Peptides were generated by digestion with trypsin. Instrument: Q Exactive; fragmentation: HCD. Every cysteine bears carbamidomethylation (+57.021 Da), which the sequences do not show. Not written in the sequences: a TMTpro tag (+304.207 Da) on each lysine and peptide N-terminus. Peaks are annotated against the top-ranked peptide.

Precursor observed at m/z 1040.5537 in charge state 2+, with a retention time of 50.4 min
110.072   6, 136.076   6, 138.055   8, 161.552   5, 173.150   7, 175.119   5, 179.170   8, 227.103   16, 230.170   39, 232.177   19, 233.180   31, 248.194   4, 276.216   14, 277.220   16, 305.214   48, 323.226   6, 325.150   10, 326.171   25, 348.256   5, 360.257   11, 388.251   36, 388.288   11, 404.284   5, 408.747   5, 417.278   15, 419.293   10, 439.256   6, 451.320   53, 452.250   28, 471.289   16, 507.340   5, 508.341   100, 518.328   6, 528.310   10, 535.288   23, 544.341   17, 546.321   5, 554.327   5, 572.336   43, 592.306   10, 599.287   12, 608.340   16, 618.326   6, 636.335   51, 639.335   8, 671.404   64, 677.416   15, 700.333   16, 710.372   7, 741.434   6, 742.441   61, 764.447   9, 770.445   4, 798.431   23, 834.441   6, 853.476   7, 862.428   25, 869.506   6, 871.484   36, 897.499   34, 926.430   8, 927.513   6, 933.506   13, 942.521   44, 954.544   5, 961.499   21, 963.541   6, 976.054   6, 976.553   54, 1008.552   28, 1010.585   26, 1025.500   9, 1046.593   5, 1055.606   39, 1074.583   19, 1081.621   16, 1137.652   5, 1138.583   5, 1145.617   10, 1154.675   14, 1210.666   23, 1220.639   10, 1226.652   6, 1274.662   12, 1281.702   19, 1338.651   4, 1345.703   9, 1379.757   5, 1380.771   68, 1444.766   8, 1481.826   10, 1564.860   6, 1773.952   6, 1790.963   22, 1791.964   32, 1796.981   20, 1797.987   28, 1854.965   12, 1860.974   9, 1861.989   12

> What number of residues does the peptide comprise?
The peptide has 13 residues.

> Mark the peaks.
451.320 y1
508.341 y2
671.404 y3
742.441 y4
871.484 y5
942.521 y6
1055.606 y7
528.310 y7^2
1154.675 y8
1380.771 y10
1481.826 y11
452.250 b1
599.287 b2
700.333 b3
926.430 b5
1025.500 b6
1138.583 b7
1338.651 b9
853.476 y5-18
1137.652 y8-17
1564.860 y12-64
535.288 b2-64
636.335 b3-64
862.428 b5-64
961.499 b6-64
1074.583 b7-64
1145.617 b8-64
1274.662 b9-64
1345.703 b10-64
1008.552 p-64^2
326.171 int. PEV
439.256 int. PEVL
639.335 int. PEVLAE
136.076 imm Y
305.214 tag ion

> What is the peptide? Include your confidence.
M[Oxidation]M[Oxidation]TPEVLAEAYGK
Chance of being right: 99%

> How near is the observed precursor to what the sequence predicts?
The deviation from the calculated m/z of 1040.5511 is +2.5 ppm.

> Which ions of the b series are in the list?
b1, b2, b3, b5, b6, b7 and b9.